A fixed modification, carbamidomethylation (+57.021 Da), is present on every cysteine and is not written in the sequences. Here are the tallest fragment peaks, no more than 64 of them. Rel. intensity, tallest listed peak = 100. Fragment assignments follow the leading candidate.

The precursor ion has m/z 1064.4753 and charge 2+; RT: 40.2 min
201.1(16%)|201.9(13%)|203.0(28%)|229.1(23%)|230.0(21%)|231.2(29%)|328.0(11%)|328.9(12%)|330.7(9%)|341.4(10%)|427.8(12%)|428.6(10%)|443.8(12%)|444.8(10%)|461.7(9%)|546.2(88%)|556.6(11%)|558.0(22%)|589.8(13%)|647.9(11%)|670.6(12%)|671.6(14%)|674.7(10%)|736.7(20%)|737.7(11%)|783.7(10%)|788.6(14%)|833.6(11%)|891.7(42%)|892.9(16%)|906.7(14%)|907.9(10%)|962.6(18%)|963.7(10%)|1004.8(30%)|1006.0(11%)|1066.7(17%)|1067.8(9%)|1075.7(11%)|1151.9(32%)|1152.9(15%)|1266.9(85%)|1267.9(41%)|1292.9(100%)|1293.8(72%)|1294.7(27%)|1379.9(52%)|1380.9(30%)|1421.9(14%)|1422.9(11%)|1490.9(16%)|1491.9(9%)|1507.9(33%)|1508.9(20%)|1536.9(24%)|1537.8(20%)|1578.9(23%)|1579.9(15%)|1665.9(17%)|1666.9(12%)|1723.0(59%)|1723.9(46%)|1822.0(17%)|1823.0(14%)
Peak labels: 736.7 y6, 906.7 y8, 1066.7 y9, 1292.9 y11, 1421.9 y12, 1536.9 y13, 1665.9 y14-18, 737.7 y6 M+1, 907.9 y8 M+1, 1067.8 y9 M+1, 1293.8 y11 M+1, 1422.9 y12 M+1, 1537.8 y13 M+1, 1666.9 y14-18 M+1
Suggested sequence: ELDSFDEPECGLFEEIAK
How sure: 0.90
Modified residues: only the fixed ones
Elemental formula: C93H138N20O35S
Calculated mass: 2126.9354 Da
Precursor error: +0.3 ppm
Explained intensity: 24%
Cleavages seen: 6 of 17
Order taken from the database: E1-F5, P8-E9, G11-L12, F13-K18

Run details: Conditions of this sample: organism: enrichment culture (Acetobacterium wieringae and Comamonas sp.); material: cells; medium: H2/bicarbonate minimal medium; treatment: isoprene; time: 10 days. Digestion of the proteins employed trypsin. MS instrument: Orbitrap Fusion Lumos | fragmentation: HCD. Fragments were measured at unit resolution, so match them within 0.5 m/z.